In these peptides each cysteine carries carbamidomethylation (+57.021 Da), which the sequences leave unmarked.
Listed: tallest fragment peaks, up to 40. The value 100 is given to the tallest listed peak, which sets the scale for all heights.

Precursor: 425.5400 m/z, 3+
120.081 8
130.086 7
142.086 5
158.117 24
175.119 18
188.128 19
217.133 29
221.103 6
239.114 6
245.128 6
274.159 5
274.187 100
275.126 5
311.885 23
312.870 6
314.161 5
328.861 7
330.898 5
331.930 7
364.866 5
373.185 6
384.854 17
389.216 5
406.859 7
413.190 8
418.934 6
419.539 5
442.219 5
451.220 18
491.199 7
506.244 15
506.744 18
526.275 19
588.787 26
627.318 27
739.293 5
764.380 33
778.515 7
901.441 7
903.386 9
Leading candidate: PFQHHTHDVR selected as M+1
Posterior probability: 85%
Other candidates: PFQ(deam)HHTHDVR (prob. 5%)
The extra dalton could be deamidation or an isotope peak.
PTMs: none
Elemental formula: C56H80N20O15
Theoretical neutral mass: 1272.6112 Da
Order not shown by the fragments: none
Fragment ions under the best match:
120.081 8 Imm-F
130.086 7 n/a
142.086 5 n/a
158.117 24 n/a
175.119 18 y1
188.128 19 n/a
217.133 29 a2
221.103 6 int(HT-H2O)
239.114 6 int(HT)
245.128 6 b2
274.159 5 n/a
274.187 100 y2
275.126 5 int(HH)
311.885 23 n/a
312.870 6 n/a
314.161 5 y5++
328.861 7 n/a
330.898 5 n/a
331.930 7 n/a
364.866 5 n/a
373.185 6 b3
384.854 17 n/a
389.216 5 y3
406.859 7 n/a
413.190 8 int(FQH)
418.934 6 n/a
419.539 5 precursor-NH3+++
442.219 5 y7-H2O++
451.220 18 y7++
491.199 7 int(HTHD)
506.244 15 y8-H2O++
506.744 18 y8-NH3++
526.275 19 y4
588.787 26 y9++
627.318 27 y5
739.293 5 n/a
764.380 33 y6
778.515 7 n/a
901.441 7 y7
903.386 9 n/a

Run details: Biological source: Homo sapiens. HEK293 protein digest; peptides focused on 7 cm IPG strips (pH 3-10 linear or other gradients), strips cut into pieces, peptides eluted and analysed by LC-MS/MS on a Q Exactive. Recorded for this sample: run type: fraction series; strain: HEK293; material: cells; fraction: 21. Cleavage enzyme: trypsin. Dissociation method: HCD.